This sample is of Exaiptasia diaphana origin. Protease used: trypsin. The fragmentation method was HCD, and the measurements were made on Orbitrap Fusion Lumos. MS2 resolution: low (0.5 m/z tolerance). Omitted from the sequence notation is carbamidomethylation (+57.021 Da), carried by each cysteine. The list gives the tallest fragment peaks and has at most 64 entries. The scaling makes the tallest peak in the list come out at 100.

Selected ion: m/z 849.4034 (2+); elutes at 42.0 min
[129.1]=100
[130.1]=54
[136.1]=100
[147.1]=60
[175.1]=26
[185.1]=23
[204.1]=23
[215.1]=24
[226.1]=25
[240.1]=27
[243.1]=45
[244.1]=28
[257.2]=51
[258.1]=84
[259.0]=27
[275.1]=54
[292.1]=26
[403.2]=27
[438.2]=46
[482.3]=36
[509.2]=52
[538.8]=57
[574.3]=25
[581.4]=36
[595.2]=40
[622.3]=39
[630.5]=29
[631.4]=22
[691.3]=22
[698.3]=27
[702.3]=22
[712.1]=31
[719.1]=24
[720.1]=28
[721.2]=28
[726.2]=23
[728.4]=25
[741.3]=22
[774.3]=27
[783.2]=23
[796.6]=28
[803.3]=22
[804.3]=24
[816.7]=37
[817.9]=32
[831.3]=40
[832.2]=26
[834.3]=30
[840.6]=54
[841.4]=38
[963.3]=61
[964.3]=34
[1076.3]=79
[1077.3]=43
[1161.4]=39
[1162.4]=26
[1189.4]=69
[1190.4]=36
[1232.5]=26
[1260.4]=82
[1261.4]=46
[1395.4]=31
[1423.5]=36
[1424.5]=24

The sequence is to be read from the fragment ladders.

Precursor record: m/z 849.4034 | charge 2+ | neutral mass 1696.792 Da.

y ladder, read from the C-terminal end, beginning with water plus a proton (19.018):
y1 147.1: +128.1 = K/Q
y2 275.1: +128.0 = K/Q
y3 438.2: +163.1 = Y
y4 509.2: +71.0 = A
y5 622.3: +113.1 = L/I
The last y ion falls 1075.5 short of MH+, which corresponds to a gap of unknown composition

For the b series, read from the N-terminus and start from a proton (1.007):
b2 243.1: +242.1 = a gap that could be E + L/I, or K/Q + N
b3 403.2: +160.1 = C(+57.02)
b5 719.1: +315.9 = a gap that could be C(+57.02) + R
b6 834.3: +115.2 = D
b7 963.3: +129.0 = E
b8 1076.3: +113.0 = L/I
b9 1189.4: +113.1 = L/I
b10 1260.4: +71.0 = A
b11 1423.5: +163.1 = Y
Final b -> MH+ less water: 256.3 = maybe K/Q + K/Q

Putting the steps together: {242.1}C{315.9}DELLAY(K/Q)(K/Q). This is not a full sequence. Any L could be I.

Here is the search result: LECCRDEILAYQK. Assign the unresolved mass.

242.1 = LE (calculated 242.127)
315.9 = C(+57.02)R (calculated 316.132)
Peptide mass: 1696.791 Da (calculated).

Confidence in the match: almost certain, 99%
Assignments: 147.1 y1+ +K, 275.1 y2+ +Q, 438.2 y3+ +Y, 509.2 y4+ +A, 622.3 y5+ +L, 728.4 y11++, 243.1 b2+ +LE, 403.2 b3+ +C, 719.1 b5+ +CR, 834.3 b6+ +D, 963.3 b7+ +E, 482.3 b7++, 1076.3 b8+ +I, 538.8 b8++, 1189.4 b9+ +L, 595.2 b9++, 1260.4 b10+ +A, 1423.5 b11+ +Y, 129.1 y1-H2O+, 257.2 y2-H2O+, 702.3 b5-NH3+, 215.1 a2+, 691.3 a5+, 1232.5 a10+, 840.6 p-H2O++, 136.1 Y immonium, 964.3 b7+ isotope, 1077.3 b8+ isotope, 1190.4 b9+ isotope, 1261.4 b10+ isotope, 1424.5 b11+ isotope